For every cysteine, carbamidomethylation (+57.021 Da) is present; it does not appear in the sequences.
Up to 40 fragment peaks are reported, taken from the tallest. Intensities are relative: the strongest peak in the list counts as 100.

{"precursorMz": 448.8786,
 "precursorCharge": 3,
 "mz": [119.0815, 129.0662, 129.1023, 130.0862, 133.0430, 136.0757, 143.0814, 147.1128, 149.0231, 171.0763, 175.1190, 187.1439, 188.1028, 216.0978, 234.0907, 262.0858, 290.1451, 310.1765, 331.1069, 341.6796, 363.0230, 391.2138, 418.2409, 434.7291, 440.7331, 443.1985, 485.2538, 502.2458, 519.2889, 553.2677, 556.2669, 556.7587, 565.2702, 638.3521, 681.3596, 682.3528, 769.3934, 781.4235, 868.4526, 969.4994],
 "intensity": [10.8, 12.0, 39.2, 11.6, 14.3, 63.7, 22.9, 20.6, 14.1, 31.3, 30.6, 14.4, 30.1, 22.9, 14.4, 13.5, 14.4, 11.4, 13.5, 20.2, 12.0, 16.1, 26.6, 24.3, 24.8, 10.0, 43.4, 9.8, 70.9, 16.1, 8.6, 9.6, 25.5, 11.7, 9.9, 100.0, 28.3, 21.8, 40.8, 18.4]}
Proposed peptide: NTCTSVYTKDR
Confidence: 99%
Molecular formula: C54H89N17O21S | Backbone bonds with an ion: 9 of 10 | Source protein: DNA-dependent protein kinase catalytic subunit (PRKDC, P78527) | Residues: 109-119 | Organism: Homo sapiens | Order not shown by the fragments: N1-T2
Annotation:
* 175.1190 = y1
* 290.1451 = y2
* 418.2409 = y3
* 519.2889 = y4
* 682.3528 = y5
* 341.6796 = y5++
* 781.4235 = y6
* 391.2138 = y6++
* 868.4526 = y7
* 434.7291 = y7++
* 969.4994 = y8
* 485.2538 = y8++
* 565.2702 = y9++
* 216.0978 = b2
* 556.2669 = y9-H2O++
* 556.7587 = y9-NH3++
* 188.1028 = a2
* 443.1985 = precursor-NH3+++
* 234.0907 = int. TC-CO
* 262.0858 = int. TC
* 133.0430 = C(cam) immonium
* 136.0757 = Y immonium

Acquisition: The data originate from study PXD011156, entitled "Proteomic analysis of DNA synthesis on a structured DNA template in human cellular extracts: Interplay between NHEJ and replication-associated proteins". Biological source: Homo sapiens. The study asks which proteins from human cell-free extracts bind a structured single-stranded DNA template containing hairpins during primer extension, and how they affect DNA synthesis. Proteins bound to the template were analysed by proteomics, including conditions with DNA-PKcs inhibition and with double-stranded oligos that sequester the DNA-PK complex. DNA template-bound proteins from human cell extracts precipitated in methanol/ammonium acetate, reduced, alkylated, trypsin-digested; nanoLC-MS/MS on EASY-nLC 1000 with Q Exactive Plus.